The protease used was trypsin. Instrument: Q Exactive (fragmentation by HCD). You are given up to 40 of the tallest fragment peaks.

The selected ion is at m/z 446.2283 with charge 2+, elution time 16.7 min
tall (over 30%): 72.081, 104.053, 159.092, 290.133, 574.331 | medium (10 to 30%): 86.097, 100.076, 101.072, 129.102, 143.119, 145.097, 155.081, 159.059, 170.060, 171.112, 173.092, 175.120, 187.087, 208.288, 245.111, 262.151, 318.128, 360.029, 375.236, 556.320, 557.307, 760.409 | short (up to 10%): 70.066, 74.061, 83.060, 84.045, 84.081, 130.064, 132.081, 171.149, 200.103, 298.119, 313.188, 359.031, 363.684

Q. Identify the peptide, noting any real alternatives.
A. MWQAISR
Assignment confidence: 0.98

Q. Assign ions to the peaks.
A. 84.045 (imm(Q-NH3)), 86.097 (imm(L/I)), 101.072 (imm(Q)), 104.053 (imm(M)), 159.092 (imm(W)), 175.120 (y1), 200.103 (internal QA), 262.151 (y2), 290.133 (a2), 313.188 (internal QAI), 318.128 (b2), 375.236 (y3), 556.320 (y5-H2O), 557.307 (y5-NH3), 574.331 (y5), 760.409 (y6)

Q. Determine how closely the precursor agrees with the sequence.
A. m/z (calc) = 446.2289; error = -1.4 ppm.

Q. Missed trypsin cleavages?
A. None were missed.

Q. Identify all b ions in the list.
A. b2.